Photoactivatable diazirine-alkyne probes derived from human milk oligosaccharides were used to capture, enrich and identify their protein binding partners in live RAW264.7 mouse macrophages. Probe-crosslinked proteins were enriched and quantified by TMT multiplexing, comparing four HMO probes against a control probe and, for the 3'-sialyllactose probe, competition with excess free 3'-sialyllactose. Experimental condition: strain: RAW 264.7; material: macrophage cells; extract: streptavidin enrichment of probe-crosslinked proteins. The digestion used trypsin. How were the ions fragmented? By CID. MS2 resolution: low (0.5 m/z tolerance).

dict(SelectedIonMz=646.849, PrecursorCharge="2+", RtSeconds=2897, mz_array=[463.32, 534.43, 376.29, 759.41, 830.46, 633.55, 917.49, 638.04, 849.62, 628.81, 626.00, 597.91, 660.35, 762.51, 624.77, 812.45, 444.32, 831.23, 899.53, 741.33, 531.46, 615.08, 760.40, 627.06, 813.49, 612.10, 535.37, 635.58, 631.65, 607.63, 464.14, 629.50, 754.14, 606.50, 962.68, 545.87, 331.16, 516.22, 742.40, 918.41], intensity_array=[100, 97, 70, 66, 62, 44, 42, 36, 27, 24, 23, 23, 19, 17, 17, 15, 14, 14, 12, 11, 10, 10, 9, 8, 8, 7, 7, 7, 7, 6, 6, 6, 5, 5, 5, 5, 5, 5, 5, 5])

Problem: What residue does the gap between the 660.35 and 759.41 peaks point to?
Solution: The spacing of 99.06 matches valine (V), whose residue mass is 99.07.

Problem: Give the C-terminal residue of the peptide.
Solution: Lysine, i.e. K.

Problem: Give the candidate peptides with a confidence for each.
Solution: DSQLSEVASK(tmt)
Estimated confidence: 0.99
Not ruled out: nothing close

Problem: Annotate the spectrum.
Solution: b3 at 331.16 | y1 at 376.29 | b4 at 444.32 | y2 at 463.32 | y2 isotope at 464.14 | b5 at 531.46 | y3 at 534.43 | y3 isotope at 535.37 | y8++ at 545.87 | y4 at 633.55 | prec-H2O++ at 638.04 | b6 at 660.35 | b7-H2O at 741.33 | b7 at 759.41 | b7 isotope at 760.40 | y5 at 762.51 | b8-H2O at 812.45 | b8 at 830.46 | y6 at 849.62 | b9-H2O at 899.53 | b9 at 917.49 | b9 isotope at 918.41 | y7 at 962.68

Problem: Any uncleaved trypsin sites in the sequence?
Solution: No.

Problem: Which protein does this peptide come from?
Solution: Nucleolar and coiled-body phosphoprotein 1 (Nolc1, E9Q5C9), residues 24 to 33.

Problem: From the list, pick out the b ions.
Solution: b3, b4, b5, b6, b7, b8 and b9.

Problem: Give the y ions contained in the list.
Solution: y1, y2, y3, y4, y5, y6, y7 and y8.